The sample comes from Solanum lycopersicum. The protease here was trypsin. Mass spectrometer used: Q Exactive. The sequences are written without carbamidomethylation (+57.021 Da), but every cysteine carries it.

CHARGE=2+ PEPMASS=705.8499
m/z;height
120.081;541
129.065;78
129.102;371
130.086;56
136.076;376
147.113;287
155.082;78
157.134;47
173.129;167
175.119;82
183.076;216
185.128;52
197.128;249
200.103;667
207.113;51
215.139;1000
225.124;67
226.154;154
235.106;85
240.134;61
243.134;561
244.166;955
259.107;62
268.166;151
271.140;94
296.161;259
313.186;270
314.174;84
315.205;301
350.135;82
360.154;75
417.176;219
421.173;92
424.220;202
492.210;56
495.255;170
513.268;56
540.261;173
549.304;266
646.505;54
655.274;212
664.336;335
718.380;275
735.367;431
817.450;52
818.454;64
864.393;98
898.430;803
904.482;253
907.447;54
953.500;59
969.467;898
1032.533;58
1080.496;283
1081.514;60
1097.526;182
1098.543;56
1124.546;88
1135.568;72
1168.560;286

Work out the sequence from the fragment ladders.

For the precursor at m/z 705.8499 in charge state 2+, the neutral mass is 1409.685 Da.

The y series goes from the C-terminus, and its starting value is water plus a proton (19.018):
y1 147.113: +128.095 = K
y2 244.166: +97.053 = P
y3 315.205: +71.039 = A
y5 549.304: +234.099 = a gap that could be A + Y, or F + S, or H + P
y6 664.336: +115.032 = D
y7 735.367: +71.031 = A
y8 898.430: +163.063 = Y
y9 969.467: +71.037 = A
y10 1097.526: +128.059 = Q
y11 1168.560: +71.034 = A
Interval from the last y ion to the full peptide (MH+): 242.13 = a gap that could be E + L/I, or K + N

b series (read from the N-terminus; start 1.007, a proton):
b2 243.134: +242.127 = a gap that could be E + L/I, or K + N
b3 314.174: +71.040 = A
b5 513.268: +199.094 = a gap that could be A + Q

Together the steps give <gap 242.127>AQAYAD<gap 234.099>APK, with each open stretch written as its mass.

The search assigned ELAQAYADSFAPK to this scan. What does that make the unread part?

The gap of 242.127 is EL, calculated 242.127.
The gap of 234.099 is SF, calculated 234.100.
The whole peptide comes to 1409.683 Da, against 1409.685 measured.

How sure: secure
Annotation: 147.113: y1 +K; 244.166: y2 +P; 315.205: y3 +A; 549.304: y5 +SF; 664.336: y6 +D; 735.367: y7 +A; 898.430: y8 +Y; 969.467: y9 +A; 1097.526: y10 +Q; 1168.560: y11 +A; 243.134: b2 +EL; 314.174: b3 +A; 513.268: b5 +QA; 129.102: y1-H2O; 130.086: y1-NH3; 226.154: y2-H2O; 1080.496: y10-NH3; 540.261: y10-H2O(2+); 225.124: b2-H2O; 296.161: b3-H2O; 424.220: b4-H2O; 495.255: b5-H2O; 215.139: a2; 157.134: LA-CO internal; 185.128: LA internal; 200.103: AQ internal; 207.113: AY-CO internal; 235.106: AY internal; 271.140: AQA internal; 313.186: LAQ internal; 350.135: YAD internal; 421.173: AYAD internal; 120.081: imm. F; 136.076: imm. Y